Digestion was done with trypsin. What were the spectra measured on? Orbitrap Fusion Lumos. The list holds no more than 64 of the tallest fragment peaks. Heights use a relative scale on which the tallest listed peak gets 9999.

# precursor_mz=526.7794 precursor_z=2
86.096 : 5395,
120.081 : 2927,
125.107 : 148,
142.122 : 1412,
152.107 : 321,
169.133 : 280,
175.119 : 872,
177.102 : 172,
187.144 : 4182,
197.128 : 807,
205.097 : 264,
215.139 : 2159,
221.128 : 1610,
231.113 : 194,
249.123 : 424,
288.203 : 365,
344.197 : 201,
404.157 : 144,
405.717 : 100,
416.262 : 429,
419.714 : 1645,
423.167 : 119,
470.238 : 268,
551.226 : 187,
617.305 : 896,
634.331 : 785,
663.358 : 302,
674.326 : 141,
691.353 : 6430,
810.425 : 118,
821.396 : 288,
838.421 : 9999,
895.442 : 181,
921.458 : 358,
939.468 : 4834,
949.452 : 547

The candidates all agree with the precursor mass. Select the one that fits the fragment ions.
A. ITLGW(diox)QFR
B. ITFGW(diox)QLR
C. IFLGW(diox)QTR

Candidate B.

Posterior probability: 90%
Peak assignments: 838.421 y6; 691.353 y5; 86.096 imm(L/I); 939.468 y7; 187.144 a2; 120.081 imm(F); 215.139 b2; 419.714 y6++; 221.128 TF-CO internal; 617.305 y4-NH3; 175.119 y1; 197.128 b2-H2O; 634.331 y4; 416.262 y3; 249.123 TF internal; 288.203 y2; 921.458 y7-H2O; 821.396 y6-NH3; 470.238 y7++; 205.097 FG internal; 344.197 b3-H2O; 231.113 TF-H2O internal; 551.226 FGW(diox)Q internal; 177.102 FG-CO internal; 404.157 GW(diox)Q internal; 674.326 y5-NH3; 423.167 FGW(diox) internal